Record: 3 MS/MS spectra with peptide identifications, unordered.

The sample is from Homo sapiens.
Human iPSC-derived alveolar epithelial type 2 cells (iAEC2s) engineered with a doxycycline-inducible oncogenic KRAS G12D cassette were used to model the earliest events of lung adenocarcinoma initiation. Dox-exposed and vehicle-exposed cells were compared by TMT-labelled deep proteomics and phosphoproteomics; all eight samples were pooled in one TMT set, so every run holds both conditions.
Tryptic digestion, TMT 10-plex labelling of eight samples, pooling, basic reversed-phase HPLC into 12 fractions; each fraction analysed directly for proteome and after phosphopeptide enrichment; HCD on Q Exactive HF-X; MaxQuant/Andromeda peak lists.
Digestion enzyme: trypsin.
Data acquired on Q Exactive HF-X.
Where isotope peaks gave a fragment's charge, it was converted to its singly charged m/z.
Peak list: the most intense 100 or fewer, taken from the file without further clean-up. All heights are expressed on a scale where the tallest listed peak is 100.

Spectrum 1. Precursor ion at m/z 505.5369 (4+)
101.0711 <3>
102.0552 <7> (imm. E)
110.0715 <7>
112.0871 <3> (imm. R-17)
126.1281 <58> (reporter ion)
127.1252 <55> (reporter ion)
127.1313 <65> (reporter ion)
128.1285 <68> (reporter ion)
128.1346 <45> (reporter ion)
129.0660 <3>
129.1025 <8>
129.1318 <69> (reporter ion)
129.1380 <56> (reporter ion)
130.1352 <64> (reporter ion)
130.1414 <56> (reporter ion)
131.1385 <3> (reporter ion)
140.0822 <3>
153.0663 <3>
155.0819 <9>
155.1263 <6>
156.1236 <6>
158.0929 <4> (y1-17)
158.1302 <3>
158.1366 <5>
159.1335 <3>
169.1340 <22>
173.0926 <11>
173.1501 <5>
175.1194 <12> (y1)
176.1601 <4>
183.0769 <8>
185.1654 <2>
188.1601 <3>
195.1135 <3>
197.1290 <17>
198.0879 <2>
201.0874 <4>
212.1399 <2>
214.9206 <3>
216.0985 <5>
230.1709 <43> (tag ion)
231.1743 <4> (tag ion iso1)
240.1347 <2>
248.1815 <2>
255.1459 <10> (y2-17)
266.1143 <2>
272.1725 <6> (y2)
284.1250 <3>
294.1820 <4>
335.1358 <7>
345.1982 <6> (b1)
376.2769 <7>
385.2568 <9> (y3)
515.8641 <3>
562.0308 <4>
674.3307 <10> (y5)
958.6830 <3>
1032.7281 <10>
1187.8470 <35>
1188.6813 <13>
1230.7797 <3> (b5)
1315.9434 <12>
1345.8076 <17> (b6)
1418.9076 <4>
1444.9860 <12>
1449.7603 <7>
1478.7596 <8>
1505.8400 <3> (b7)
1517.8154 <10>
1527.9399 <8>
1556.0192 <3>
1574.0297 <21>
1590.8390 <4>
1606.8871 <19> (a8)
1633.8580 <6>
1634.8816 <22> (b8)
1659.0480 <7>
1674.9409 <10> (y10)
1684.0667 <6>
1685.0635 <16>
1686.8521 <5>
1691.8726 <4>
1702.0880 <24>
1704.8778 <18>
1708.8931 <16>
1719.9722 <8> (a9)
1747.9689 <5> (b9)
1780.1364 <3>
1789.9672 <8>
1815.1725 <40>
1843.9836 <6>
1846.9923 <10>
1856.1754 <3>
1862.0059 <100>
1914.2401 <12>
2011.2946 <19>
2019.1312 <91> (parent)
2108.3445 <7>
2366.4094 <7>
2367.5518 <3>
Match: (tmt)-DGNK(tmt)K(tmt)DC(cam)ELPR (90%)
Modifications: a TMT 6/10/11-plex tag on the N-terminus, a TMT 6/10/11-plex tag on K4, a TMT 6/10/11-plex tag on K5 and carbamidomethylation on C7
Calculated mass: 2018.1187 Da
Explained intensity: 56%
Bonds covered: 7 of 10
Order taken from the database: G2-K5

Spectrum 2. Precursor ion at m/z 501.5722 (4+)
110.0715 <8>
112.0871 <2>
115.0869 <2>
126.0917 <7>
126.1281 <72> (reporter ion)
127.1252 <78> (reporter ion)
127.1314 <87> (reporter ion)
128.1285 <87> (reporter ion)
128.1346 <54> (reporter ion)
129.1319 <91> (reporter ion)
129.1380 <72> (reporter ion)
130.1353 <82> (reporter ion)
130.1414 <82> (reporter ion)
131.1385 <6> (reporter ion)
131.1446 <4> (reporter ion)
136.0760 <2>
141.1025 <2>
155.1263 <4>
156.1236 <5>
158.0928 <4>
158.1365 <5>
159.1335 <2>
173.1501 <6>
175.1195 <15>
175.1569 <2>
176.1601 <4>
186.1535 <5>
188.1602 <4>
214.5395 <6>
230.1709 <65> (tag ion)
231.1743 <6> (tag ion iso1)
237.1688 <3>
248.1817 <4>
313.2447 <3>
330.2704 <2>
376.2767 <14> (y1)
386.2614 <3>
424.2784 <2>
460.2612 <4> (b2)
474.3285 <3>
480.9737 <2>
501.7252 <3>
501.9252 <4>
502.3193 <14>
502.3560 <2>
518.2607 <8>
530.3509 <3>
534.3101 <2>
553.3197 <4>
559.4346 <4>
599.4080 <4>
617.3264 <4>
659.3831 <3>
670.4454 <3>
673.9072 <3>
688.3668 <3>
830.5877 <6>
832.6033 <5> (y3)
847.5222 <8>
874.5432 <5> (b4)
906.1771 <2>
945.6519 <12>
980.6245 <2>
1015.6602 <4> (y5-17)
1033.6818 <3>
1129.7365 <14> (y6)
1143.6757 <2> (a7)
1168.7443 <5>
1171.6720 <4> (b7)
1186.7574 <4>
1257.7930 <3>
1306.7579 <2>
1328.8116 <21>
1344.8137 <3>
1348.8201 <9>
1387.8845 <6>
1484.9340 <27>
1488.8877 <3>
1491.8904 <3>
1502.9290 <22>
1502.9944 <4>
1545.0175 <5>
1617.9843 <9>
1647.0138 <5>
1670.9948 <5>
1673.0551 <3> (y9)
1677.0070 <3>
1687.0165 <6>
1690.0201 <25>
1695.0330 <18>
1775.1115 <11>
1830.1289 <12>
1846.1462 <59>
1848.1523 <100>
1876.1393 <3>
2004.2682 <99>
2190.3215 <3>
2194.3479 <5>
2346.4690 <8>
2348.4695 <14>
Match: (tmt)-TEGK(tmt)PAEVK(tmt)K(tmt) (90%)
Modifications: a TMT 6/10/11-plex tag on the N-terminus, a TMT 6/10/11-plex tag on K4, a TMT 6/10/11-plex tag on K9 and a TMT 6/10/11-plex tag on K10
Calculated mass: 2002.2598 Da
Explained intensity: 55%
Bonds covered: 5 of 9
Order taken from the database: G3-K4, P5-E7, V8-K9

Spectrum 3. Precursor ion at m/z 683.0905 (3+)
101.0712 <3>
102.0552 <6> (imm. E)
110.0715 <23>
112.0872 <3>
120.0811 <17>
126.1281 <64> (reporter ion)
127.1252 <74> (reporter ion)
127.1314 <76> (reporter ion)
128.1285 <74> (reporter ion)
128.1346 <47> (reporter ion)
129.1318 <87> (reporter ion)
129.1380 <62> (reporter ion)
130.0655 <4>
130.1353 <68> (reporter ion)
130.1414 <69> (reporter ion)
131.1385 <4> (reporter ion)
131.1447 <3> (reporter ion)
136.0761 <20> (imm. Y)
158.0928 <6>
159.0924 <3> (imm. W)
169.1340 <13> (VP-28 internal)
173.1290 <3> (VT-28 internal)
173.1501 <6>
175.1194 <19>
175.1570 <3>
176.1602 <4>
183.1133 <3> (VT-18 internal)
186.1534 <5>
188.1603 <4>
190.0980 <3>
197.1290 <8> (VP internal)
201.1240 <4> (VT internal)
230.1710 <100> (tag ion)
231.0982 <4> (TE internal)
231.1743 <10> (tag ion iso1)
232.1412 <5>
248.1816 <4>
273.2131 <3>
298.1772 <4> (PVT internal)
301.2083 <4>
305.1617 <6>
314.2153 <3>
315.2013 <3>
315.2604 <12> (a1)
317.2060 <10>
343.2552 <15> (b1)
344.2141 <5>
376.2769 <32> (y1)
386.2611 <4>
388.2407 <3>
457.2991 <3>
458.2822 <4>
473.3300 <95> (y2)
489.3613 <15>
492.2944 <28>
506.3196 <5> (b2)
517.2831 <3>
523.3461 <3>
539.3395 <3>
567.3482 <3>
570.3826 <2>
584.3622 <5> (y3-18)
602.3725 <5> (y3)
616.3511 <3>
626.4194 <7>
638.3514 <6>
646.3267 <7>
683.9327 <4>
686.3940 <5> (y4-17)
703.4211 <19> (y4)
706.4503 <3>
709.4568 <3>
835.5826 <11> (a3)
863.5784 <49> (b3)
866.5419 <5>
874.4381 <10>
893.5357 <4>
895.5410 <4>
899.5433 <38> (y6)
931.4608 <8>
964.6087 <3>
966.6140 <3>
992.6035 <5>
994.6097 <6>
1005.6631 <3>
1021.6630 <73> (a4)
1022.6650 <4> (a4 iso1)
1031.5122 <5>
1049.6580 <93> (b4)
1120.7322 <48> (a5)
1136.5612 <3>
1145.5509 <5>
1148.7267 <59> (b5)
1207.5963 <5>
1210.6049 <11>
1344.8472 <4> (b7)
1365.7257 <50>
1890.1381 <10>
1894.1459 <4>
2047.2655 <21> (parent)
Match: (tmt)-IYK(tmt)WVPVTEPK(tmt) (99%)
Modifications: a TMT 6/10/11-plex tag on the N-terminus, a TMT 6/10/11-plex tag on K3 and a TMT 6/10/11-plex tag on K11
Calculated mass: 2046.2486 Da
Explained intensity: 78%
Bonds covered: 9 of 10
Order taken from the database: P6-V7